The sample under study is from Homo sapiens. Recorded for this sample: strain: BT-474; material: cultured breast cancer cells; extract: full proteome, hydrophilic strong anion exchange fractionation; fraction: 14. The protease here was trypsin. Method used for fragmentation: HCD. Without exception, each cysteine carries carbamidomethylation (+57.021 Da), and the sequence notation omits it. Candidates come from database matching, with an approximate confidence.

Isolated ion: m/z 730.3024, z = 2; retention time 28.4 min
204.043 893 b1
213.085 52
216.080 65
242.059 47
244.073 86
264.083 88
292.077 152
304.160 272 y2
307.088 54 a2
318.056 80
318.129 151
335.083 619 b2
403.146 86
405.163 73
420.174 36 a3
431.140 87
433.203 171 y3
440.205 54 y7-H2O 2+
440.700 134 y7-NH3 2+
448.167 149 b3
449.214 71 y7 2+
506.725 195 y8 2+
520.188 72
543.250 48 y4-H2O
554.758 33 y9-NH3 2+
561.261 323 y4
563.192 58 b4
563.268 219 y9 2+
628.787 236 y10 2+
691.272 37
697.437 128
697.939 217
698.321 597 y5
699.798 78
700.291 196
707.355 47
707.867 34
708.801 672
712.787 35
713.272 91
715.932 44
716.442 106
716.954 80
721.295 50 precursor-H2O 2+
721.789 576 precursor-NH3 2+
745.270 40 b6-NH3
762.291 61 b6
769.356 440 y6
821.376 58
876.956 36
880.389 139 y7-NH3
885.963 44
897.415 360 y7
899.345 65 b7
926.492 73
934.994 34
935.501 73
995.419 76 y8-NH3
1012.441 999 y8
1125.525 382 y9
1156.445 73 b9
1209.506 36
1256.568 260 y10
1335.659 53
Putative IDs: {"[+43.0058]-CMIDQAHQEER": "firm"}
PTMs: carbamylation on the N-terminus
Chemical formula: C56H90N20O22S2
Mass error: -5.3 ppm
Backbone bonds with an ion: 9 of 10
Neutral mass: 1458.590 Da